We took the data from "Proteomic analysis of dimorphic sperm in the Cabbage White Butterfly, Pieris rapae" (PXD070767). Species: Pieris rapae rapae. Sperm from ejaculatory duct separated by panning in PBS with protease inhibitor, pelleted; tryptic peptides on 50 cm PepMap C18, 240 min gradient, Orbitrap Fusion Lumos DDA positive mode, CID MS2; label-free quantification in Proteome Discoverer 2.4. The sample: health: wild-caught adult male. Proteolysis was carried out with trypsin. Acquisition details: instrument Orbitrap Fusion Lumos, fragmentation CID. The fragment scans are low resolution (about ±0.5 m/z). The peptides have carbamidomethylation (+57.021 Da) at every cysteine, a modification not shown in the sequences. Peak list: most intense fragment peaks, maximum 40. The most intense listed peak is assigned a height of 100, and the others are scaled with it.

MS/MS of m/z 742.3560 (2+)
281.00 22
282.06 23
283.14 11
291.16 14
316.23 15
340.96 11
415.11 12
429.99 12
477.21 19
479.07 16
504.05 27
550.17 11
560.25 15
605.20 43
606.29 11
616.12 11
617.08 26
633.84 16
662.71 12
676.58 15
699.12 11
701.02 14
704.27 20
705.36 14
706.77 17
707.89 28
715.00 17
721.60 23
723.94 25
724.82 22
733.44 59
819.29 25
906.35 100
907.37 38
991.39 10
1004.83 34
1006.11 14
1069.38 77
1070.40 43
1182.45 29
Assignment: VN[Deamidated]SLYSDVGAWSGK 95%
PTMs: deamidation on N2
Calculated monoisotopic mass: 1482.6991 Da
Mass error: -1.1 ppm
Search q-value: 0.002
Order not shown by the fragments: V1-S3, G9-A10, S12-K14
Explained peaks:
- 291.16: y_3
- 477.21: y_4
- 605.20: y_6
- 704.27: y_7
- 819.29: y_8
- 906.35: y_9
- 1069.38: y_10
- 1182.45: y_11
- 415.11: b_4
- 560.25: b_5-H2O
- 550.17: a_5
- 733.44: precursor-H2O^2+
- 606.29: y_6 M+1
- 907.37: y_9 M+1
- 1070.40: y_10 M+1